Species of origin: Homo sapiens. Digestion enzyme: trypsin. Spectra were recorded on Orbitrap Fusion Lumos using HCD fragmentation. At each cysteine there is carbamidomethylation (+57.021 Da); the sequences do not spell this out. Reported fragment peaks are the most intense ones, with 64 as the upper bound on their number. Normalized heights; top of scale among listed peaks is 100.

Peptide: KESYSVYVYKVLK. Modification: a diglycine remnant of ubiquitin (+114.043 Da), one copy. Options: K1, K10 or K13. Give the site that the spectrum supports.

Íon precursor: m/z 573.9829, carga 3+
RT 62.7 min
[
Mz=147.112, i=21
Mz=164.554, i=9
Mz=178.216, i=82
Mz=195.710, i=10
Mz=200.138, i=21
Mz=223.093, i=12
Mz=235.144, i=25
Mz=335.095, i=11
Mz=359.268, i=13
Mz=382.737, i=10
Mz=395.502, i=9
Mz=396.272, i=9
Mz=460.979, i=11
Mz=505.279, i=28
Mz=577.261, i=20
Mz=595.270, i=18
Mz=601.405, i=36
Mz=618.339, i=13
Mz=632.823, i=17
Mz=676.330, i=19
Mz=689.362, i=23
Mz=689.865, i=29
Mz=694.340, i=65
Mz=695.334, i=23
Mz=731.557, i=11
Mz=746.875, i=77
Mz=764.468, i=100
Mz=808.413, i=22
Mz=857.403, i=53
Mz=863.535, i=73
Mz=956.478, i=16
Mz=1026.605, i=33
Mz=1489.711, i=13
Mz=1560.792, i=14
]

When tested against y1 at 147.112 and y3 at 359.268, the placement at K10 holds and the placement at K13 does not. K10 fits b6 at 694.340, y5 at 764.468 and y6 at 863.535; the alternative, K1, fails to. K10 is the modified position, so the peptide reads KESYSVYVYK(gg)VLK.

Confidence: 0.99
Annotation:
m/z 147.112: y1
m/z 359.268: y3
m/z 382.737: y5^2
m/z 505.279: int(VYK(gg))
m/z 577.261: b5-H2O
m/z 595.270: b5
m/z 601.405: y4
m/z 676.330: b6-H2O
m/z 694.340: b6
m/z 764.468: y5
m/z 857.403: b7
m/z 863.535: y6
m/z 956.478: b8
m/z 1026.605: y7